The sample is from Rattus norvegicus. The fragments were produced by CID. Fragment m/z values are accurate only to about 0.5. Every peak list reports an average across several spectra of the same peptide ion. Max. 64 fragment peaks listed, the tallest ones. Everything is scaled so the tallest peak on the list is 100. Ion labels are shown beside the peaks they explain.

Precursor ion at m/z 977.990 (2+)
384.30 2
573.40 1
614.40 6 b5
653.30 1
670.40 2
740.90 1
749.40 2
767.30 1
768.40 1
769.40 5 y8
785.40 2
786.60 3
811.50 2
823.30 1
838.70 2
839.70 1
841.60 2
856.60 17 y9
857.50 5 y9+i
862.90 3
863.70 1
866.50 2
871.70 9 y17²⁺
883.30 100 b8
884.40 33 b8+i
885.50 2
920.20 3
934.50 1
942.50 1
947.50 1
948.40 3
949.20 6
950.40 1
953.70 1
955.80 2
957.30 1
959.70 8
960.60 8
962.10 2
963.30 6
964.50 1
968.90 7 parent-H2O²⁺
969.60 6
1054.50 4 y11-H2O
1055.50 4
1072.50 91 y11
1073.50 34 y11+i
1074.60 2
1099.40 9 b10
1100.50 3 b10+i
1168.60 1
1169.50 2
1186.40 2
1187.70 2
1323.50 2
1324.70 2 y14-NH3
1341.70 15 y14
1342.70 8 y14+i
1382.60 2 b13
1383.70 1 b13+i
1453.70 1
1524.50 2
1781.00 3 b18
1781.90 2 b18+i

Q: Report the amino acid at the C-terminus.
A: Arginine, symbol R.

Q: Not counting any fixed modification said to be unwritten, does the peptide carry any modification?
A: Nope.

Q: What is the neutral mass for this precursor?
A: Neutral mass = 2 × (m/z − 1.00728) = 1953.965 Da.

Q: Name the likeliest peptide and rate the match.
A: VNPFRPGDSESPVAAGAQR
ID confidence: 0.99